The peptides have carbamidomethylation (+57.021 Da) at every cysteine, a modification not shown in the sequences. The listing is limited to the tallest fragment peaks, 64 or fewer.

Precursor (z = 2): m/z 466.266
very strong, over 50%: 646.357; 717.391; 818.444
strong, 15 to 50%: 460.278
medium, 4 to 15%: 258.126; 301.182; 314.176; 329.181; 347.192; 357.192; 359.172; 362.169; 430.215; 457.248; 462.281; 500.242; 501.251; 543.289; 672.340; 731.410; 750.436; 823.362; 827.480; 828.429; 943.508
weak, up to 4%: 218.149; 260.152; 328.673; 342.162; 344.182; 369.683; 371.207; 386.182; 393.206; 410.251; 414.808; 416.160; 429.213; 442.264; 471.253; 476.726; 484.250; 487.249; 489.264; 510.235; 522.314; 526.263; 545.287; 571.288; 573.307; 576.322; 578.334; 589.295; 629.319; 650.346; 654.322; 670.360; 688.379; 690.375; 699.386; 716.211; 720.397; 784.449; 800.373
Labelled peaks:
- y2, 218.149
- y3, 347.192
- y4, 460.278
- y5, 646.357
- y6, 717.391
- y7, 818.444
- y3-H2O, 329.181
- y4-H2O, 442.264
- y5-NH3, 629.319
- y6-H2O, 699.386
- int(AW), 258.126
- int(TAW), 359.172
- int(AWL), 371.207
- int(WLE), 429.213
Sequence: LTAWLEAK (0.99)
PTMs: none; Elemental formula: C44H70N10O12; Matched intensity: 63%; Cleavages seen: 6 of 7; From protein: Small ribosomal subunit protein bS16 (rpsP, A5FKD9); Measured neutral mass: 930.517 Da

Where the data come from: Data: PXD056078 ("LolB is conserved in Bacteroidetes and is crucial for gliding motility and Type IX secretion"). Source organism: Flavobacterium johnsoniae. Digestion: trypsin. MS/MS acquired on timsTOF Pro.